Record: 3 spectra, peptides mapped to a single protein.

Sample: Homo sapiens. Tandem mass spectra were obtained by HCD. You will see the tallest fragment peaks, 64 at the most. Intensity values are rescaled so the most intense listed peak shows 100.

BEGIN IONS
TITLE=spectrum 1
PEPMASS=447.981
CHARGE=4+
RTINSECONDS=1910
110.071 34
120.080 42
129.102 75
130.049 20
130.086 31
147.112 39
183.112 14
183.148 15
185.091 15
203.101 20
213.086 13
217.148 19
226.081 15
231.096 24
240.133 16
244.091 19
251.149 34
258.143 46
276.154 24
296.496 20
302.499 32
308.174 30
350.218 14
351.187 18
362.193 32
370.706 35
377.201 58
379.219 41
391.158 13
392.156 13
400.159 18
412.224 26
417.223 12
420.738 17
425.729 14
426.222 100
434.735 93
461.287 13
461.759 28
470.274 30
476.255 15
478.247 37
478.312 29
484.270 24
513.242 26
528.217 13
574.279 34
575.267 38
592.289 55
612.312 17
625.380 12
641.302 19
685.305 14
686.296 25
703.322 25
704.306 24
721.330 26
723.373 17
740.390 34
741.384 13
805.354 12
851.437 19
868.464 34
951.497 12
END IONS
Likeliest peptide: KVLHFDQVTENTTEK (0.99)
Matched peaks:
* 147.112 = y1
* 276.154 = y2
* 377.201 = y3
* 478.247 = y4
* 592.289 = y5
* 721.330 = y6
* 478.312 = b4
* 625.380 = b5
* 370.706 = b6²⁺
* 868.464 = b7
* 434.735 = b7²⁺
* 484.270 = b8²⁺
* 129.102 = y1-H2O
* 130.086 = y1-NH3
* 258.143 = y2-H2O
* 574.279 = y5-H2O
* 575.267 = y5-NH3
* 703.322 = y6-H2O
* 704.306 = y6-NH3
* 805.354 = y7-NH3
* 461.287 = b4-NH3
* 723.373 = b6-NH3
* 362.193 = b6-NH3²⁺
* 851.437 = b7-NH3
* 425.729 = b7-H2O²⁺
* 426.222 = b7-NH3²⁺
* 185.091 = int TT-H2O
* 203.101 = int TT
* 213.086 = int TE-H2O
* 231.096 = int TE
* 244.091 = int DQ
* 251.149 = int LH
* 350.218 = int VLH
* 391.158 = int FDQ
* 400.159 = int HFD
* 513.242 = int LHFD
* 528.217 = int HFDQ
* 110.071 = H immonium
* 120.080 = F immonium

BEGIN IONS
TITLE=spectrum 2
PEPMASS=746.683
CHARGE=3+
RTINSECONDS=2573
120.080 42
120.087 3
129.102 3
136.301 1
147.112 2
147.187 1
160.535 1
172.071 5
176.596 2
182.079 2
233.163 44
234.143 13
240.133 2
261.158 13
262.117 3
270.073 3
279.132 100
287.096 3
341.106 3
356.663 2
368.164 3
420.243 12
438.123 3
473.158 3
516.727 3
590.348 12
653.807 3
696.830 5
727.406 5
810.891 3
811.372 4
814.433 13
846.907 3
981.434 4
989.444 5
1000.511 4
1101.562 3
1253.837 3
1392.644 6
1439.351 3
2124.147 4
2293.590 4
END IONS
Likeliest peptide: IFNGDADLSGM[+15.9949]TWSHGLSVSK (0.99)
Matched peaks:
* 147.112 = y1
* 234.143 = y2
* 420.243 = y4
* 590.348 = y6
* 727.406 = y7
* 814.433 = y8
* 1000.511 = y9
* 1101.562 = y10
* 1392.644 = y13
* 696.830 = y13²⁺
* 810.891 = y15²⁺
* 989.444 = y19²⁺
* 261.158 = b2
* 129.102 = y1-H2O
* 233.163 = a2
* 172.071 = int NG
* 262.117 = int FN
* 287.096 = int NGD
* 120.080 = F immonium

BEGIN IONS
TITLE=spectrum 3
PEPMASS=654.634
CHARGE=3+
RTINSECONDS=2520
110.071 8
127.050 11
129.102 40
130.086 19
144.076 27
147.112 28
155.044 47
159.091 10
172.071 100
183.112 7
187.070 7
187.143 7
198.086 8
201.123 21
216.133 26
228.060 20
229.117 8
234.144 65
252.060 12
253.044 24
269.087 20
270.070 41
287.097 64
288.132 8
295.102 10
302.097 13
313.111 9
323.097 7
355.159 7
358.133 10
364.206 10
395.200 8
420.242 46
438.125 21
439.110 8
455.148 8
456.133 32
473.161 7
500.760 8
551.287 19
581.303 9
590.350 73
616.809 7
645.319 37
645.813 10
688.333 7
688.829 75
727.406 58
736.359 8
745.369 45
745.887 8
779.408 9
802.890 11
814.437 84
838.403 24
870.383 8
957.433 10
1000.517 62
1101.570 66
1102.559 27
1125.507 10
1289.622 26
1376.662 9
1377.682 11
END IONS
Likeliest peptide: NGDADLSGMTWSHGLSVSK (0.99)
Matched peaks:
* 147.112 = y1
* 234.144 = y2
* 420.242 = y4
* 590.350 = y6
* 727.406 = y7
* 364.206 = y7²⁺
* 814.437 = y8
* 1000.517 = y9
* 500.760 = y9²⁺
* 1101.570 = y10
* 551.287 = y10²⁺
* 616.809 = y11²⁺
* 1289.622 = y12
* 645.319 = y12²⁺
* 1376.662 = y13
* 688.829 = y13²⁺
* 745.369 = y14²⁺
* 802.890 = y15²⁺
* 838.403 = y16²⁺
* 172.071 = b2
* 287.097 = b3
* 358.133 = b4
* 473.161 = b5
* 129.102 = y1-H2O
* 130.086 = y1-NH3
* 216.133 = y2-H2O
* 736.359 = y14-H2O²⁺
* 155.044 = b2-NH3
* 269.087 = b3-H2O
* 270.070 = b3-NH3
* 455.148 = b5-H2O
* 456.133 = b5-NH3
* 144.076 = a2
* 183.112 = int LS-H2O
* 187.070 = int DA
* 201.123 = int LS
* 229.117 = int DL
* 288.132 = int TW
* 302.097 = int DAD
* 395.200 = int SHGL
* 110.071 = H immonium
* 159.091 = W immonium

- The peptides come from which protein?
  Serpin B4 (SERPINB4, P48594).

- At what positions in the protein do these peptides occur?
  KVLHFDQVTENTTEK (55-69), IFNGDADLSGMTWSHGLSVSK (307-327), NGDADLSGMTWSHGLSVSK (309-327).

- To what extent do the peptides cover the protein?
  The covered part amounts to 36 of 390 residues (9%).